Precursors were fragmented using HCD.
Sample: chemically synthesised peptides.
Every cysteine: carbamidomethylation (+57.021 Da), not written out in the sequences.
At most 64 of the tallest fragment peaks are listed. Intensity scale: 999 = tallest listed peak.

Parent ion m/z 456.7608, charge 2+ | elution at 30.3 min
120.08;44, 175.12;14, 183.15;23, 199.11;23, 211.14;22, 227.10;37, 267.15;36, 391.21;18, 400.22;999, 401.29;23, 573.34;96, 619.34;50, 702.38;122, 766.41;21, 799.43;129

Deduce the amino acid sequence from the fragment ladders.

Precursor m/z 456.7608, charge 2+, neutral mass 911.507 Da.

y series from the C-terminal end, starting value H2O + H+ (19.018):
y1 175.12: +156.10 = R
y3 401.29: +226.17 = perhaps L/I + L/I
y5 573.34: +172.05 = a gap, perhaps D + G
y6 702.38: +129.04 = E
y7 799.43: +97.05 = P
Step from the final y ion to the whole peptide (MH+): 113.08 = L/I

Partial sequence: LPE<172.05><226.17>R. L is written for L/I.

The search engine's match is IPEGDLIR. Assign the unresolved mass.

Gap 172.05 -> GD (172.048)
Gap 226.17 -> LI (226.168)
Its calculated mass is 911.508 Da, and the precursor gives 911.507.

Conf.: 99%
What each peak is: 175.12 is y1, 183.15 is a2, 199.11 is PE-CO internal, 211.14 is b2, 227.10 is PE internal, 391.21 is y7-H2O^2, 400.22 is y7^2, 401.29 is y3, 573.34 is y5, 702.38 is y6, 799.43 is y7